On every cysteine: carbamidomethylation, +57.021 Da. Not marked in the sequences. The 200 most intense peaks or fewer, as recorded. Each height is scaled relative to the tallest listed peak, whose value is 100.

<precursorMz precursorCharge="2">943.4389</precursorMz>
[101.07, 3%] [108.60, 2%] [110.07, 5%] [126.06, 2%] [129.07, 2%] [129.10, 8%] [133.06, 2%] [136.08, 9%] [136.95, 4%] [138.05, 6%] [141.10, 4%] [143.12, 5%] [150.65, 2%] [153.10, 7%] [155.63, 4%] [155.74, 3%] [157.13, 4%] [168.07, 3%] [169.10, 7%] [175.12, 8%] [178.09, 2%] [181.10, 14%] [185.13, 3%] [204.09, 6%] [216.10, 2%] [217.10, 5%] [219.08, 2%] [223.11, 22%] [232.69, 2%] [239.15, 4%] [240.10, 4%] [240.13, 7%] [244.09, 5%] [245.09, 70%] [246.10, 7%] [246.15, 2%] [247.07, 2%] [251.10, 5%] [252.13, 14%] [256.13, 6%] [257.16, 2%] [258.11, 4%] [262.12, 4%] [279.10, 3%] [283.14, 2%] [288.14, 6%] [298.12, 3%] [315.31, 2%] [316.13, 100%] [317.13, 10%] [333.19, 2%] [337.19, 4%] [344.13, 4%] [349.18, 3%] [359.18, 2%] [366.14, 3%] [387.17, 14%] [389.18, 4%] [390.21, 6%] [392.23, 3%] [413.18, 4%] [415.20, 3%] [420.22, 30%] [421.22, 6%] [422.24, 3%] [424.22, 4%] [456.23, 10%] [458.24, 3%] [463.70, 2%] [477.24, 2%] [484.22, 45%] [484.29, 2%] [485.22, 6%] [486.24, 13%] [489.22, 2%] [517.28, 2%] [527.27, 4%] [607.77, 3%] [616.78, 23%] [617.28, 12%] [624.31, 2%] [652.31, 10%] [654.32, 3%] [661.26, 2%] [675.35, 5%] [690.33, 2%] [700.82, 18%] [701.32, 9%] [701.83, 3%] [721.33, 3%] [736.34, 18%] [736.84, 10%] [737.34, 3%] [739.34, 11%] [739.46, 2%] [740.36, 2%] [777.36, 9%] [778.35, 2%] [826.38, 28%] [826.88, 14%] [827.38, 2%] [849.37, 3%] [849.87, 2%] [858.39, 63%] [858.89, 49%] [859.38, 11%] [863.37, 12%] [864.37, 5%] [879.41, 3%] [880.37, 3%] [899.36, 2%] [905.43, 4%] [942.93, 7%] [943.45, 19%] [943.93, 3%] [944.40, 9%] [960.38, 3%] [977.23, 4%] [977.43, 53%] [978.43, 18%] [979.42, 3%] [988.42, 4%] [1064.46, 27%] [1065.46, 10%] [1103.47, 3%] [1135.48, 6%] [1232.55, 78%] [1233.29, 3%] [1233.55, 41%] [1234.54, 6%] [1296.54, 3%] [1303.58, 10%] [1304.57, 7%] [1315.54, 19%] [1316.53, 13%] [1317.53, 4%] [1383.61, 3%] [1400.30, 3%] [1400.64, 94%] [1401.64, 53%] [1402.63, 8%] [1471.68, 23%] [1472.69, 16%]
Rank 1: AVPM(ox)APAPASPGSSNDSSAR, confident
Molecular formula: C76H124N24O30S
Calculated mass: 1884.8636 Da
Bond coverage: 12 of 19
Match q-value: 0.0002
Organism: Homo sapiens
Neutral mass: 1884.863 Da
Annotated peaks: y1 +R (175.12); y2 +A (246.15); y3 +S (333.19); y4 +S (420.22); y9 (880.37); y10 +P (977.43); y10²⁺ (489.22); y11 +S (1064.46); y13 +PA (1232.55); y13²⁺ (616.78); y14 +A (1303.58); y15 +P (1400.64); y15²⁺ (700.82); y16 +A (1471.68); y16²⁺ (736.34); y18²⁺ +PM(ox) (858.39); b4 (415.20); b5 +A (486.24); b7 +PA (654.32); y13-H2O²⁺ (607.77); y15-NH3 (1383.61); y18-CH4SO²⁺ (826.38); y18-H2O²⁺ (849.37); b2-H2O (153.10); a2 (143.12); a5 (458.24); AP-CO internal (141.10); AP internal (169.10); PM(ox)-CO internal (217.10); M(ox)A internal (219.08); APA internal (240.13); PM(ox) internal (245.09); PAS internal (256.13); PM(ox)A internal (316.13); APAP internal (337.19); M(ox)APA internal (387.17); PM(ox)AP internal (413.18); PAPAS internal (424.22); PM(ox)APA internal (484.22); PM(ox) internal+i (246.10); PM(ox)A internal+i (317.13); y4+i (421.22); PM(ox)APA internal+i (485.22); y13²⁺+i (617.28); y16²⁺+i (736.84); y16²⁺+2i (737.34); y18-CH4SO²⁺+i (826.88); y18-CH4SO²⁺+2i (827.38); y18-H2O²⁺+i (849.87); y18²⁺+i (858.89); y18²⁺+2i (859.38); y10+i (978.43); y11+i (1065.46); y13+i (1233.55); y13+2i (1234.54); y15+i (1401.64); y16+i (1472.69)

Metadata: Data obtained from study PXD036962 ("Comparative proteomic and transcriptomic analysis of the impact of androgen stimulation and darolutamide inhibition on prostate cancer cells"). Material from Homo sapiens was analysed. Recorded for this sample: strain: VCaP; material: prostate cancer cell line. The sample was digested using trypsin. Spectra were recorded on Q Exactive Plus using HCD fragmentation.